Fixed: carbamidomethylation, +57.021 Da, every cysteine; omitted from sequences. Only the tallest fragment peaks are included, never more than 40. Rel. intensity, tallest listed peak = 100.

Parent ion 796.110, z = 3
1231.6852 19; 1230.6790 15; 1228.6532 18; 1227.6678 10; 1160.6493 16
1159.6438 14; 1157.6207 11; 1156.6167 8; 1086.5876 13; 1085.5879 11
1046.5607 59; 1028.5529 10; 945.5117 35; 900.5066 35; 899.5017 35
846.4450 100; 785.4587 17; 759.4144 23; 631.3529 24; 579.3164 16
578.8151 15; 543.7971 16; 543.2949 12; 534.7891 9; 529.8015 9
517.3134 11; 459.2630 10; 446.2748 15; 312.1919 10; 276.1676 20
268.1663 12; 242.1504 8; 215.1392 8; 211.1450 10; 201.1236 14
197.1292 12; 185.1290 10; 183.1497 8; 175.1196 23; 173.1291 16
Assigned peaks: 173.1291 is internal TV-CO, 175.1196 is y1+, 183.1497 is internal PL-CO, 185.1290 is internal AI, 197.1292 is internal IT-H2O, 201.1236 is internal TV, 211.1450 is internal PL, 215.1392 is internal IT, 242.1504 is internal AAV, 276.1676 is y2+, 312.1919 is b3+, 446.2748 is y4+, 459.2630 is b4+, 517.3134 is y5+, 631.3529 is y6+, 759.4144 is y7+, 785.4587 is b8+, 846.4450 is y8+, 899.5017 is b9+, 900.5066 is b9+ M+1, 945.5117 is y9+, 1028.5529 is y10-H2O+, 1046.5607 is y10+, 1085.5879 is b10+, 1086.5876 is b10+ M+1, 1156.6167 is b11+, 1157.6207 is b11+ M+1, 1159.6438 is y11+, 1160.6493 is y11+ M+1, 1227.6678 is b12+, 1230.6790 is y12+, 1231.6852 is y12+ M+1
Rank 1: TPLFLGGVNWAAITVSQNAAVTR (prob. 0.95)
Chemical formula: C108H172N30O31
Monoisotopic mass: 2385.2805 Da
Share of listed intensity explained: 85%
Bonds covered: 16 of 22
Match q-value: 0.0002
Residues the ladder does not order: T1-L3, L5-V8, A20-V21

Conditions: The peptides come from proteins digested with trypsin. The instrument in this experiment was Q Exactive HF.